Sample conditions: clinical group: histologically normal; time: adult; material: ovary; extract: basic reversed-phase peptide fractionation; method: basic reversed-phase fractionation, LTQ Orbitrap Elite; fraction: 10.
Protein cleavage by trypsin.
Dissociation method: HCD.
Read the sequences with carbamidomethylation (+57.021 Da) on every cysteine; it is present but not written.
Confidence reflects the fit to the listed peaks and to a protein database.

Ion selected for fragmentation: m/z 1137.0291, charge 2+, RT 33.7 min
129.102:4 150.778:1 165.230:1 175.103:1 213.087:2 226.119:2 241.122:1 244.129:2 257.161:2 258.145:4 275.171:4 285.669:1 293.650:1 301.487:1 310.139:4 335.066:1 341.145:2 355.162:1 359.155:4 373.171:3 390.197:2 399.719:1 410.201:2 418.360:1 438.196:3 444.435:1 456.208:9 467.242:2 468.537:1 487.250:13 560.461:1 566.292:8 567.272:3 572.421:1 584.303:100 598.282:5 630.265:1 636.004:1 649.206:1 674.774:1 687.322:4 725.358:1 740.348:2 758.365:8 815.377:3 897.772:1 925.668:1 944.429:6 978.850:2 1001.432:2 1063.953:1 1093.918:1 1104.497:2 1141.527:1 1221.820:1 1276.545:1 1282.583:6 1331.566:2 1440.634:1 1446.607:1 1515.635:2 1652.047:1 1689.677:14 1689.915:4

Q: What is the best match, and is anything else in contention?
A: KN(deam)DKEAAGEGPALYEDPPDQK (confidence 99%)

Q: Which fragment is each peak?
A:
275.17: y(2)
390.20: y(3)
584.30: y(5)
244.13: b(2)
359.16: b(3)
487.25: b(4)
758.37: b(7)
944.43: b(9)
129.10: y(1)-H2O
257.16: y(2)-H2O
258.15: y(2)-NH3
373.17: y(3)-NH3
566.29: y(5)-H2O
567.27: y(5)-NH3
226.12: b(2)-H2O
341.15: b(3)-H2O
598.28: b(5)-H2O
740.35: b(7)-H2O
213.09: internal DP
310.14: internal DPP
355.16: internal EGPA
438.20: internal PPDQ

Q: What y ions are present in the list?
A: y2, y3 and y5.

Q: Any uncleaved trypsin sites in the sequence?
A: Total missed: 2 (after K1 and K4).

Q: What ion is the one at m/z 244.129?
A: The peak at m/z 244.129 is b(2): the first 2 residues (KN), charge 1+.

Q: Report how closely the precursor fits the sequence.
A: Error -2.6 ppm vs. calculated m/z 1137.0320.